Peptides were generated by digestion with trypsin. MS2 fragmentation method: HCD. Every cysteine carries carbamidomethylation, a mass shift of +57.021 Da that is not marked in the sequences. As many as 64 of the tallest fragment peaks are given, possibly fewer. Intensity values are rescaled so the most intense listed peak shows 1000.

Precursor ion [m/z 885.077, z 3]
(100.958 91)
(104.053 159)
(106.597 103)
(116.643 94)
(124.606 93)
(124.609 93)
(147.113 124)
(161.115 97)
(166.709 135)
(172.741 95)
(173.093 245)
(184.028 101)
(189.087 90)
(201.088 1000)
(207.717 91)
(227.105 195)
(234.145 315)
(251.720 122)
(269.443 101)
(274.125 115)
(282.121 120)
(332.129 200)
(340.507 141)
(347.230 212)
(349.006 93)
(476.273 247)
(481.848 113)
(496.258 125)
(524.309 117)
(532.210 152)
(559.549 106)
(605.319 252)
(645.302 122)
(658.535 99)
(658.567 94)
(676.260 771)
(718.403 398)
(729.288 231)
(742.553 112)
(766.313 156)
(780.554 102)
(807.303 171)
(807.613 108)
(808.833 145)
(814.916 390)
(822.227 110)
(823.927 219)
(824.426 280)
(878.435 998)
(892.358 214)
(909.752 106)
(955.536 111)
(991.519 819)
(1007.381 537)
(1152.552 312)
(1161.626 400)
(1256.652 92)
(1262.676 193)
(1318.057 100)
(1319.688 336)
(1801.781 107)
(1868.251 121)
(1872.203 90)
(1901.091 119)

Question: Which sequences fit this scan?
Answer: AEMPDGQYDPETGTGLLCIEELSK (99%)

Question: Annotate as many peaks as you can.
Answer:
| m/z | ion |
|---|---|
| 147.113 | y1 |
| 234.145 | y2 |
| 347.230 | y3 |
| 476.273 | y4 |
| 605.319 | y5 |
| 718.403 | y6 |
| 878.435 | y7 |
| 991.519 | y8 |
| 496.258 | y8++ |
| 1161.626 | y10 |
| 1262.676 | y11 |
| 1319.688 | y12 |
| 823.927 | y15++ |
| 201.088 | b2 |
| 332.129 | b3 |
| 729.288 | b7 |
| 892.358 | b8 |
| 1007.381 | b9 |
| 814.916 | y15-H2O++ |
| 1152.552 | y21-H2O++ |
| 173.093 | a2 |
| 227.105 | internal PE |
| 274.125 | internal LC |
| 532.210 | internal CIEE |
| 676.260 | internal PDGQYD |
| 104.053 | imm. M |
| 824.426 | y15++ isotope |

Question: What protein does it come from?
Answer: Myomesin-3 (MYOM3, Q5VTT5), residues 1158 to 1181.

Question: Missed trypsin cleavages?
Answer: None were missed.

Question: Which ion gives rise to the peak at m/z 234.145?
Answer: For m/z 234.145, the assignment is y2: the last 2 residues (SK), charge 1+.

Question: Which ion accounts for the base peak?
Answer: The peak at m/z 201.088 is b2: the first 2 residues (AE), charge 1+.